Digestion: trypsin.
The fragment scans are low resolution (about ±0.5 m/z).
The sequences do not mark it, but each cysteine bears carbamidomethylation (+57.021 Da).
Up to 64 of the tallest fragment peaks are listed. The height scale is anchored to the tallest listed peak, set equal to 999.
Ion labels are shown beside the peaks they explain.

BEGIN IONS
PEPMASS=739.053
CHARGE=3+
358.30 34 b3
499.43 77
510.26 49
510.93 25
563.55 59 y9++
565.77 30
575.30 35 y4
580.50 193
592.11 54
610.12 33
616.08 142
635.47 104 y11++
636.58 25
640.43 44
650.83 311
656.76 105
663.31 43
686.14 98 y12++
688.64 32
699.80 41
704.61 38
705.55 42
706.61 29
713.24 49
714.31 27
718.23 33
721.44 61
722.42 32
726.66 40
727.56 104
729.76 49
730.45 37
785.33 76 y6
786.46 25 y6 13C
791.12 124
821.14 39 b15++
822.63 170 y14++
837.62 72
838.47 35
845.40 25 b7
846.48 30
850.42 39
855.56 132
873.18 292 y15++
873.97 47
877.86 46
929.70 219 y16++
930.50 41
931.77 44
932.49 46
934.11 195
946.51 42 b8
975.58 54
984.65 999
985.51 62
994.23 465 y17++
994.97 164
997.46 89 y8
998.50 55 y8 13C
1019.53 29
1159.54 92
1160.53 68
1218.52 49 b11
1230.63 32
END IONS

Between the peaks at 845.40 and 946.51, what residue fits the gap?
Gap of 101.11 observed, consistent with residue mass 101.05 for threonine (T).

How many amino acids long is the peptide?
19 residues.

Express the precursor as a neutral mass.
Result 2214.137 Da; calc: (m/z − 1.00728) × 3.

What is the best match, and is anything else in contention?
#1 DIELTCITSGKPDPIITWR (99%)

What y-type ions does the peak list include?
y4, y6, y8, y9, y11, y12, y14, y15, y16 and y17.

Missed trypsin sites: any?
Missed cleavages: none.

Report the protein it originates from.
Neuroglian (A0A8W8M0R5), residues 532 to 550 (not unique: other genes encoding it, 2).